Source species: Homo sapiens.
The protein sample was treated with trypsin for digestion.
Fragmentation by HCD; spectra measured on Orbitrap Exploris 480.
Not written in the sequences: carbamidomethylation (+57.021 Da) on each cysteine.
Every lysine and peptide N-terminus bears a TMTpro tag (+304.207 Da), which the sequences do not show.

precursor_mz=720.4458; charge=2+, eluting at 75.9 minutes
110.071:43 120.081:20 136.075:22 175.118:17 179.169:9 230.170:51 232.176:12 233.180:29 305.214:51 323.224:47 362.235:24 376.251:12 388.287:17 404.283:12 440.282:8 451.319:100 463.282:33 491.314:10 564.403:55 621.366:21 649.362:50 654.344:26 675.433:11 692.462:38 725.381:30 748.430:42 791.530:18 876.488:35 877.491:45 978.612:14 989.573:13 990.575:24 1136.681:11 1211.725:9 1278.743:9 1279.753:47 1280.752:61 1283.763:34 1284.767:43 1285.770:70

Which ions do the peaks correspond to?
y1 at 451.319, y2 at 564.403, whole tag at 305.214, b3 at 649.362, b4 at 748.430, y3 at 692.462, b5 at 876.488, b2 at 463.282, b1 at 362.235, a3 at 621.366, y4 at 791.530, b6 at 989.573, y3-NH3 at 675.433

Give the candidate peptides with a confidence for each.
GTWVQLK
Certainty: 99%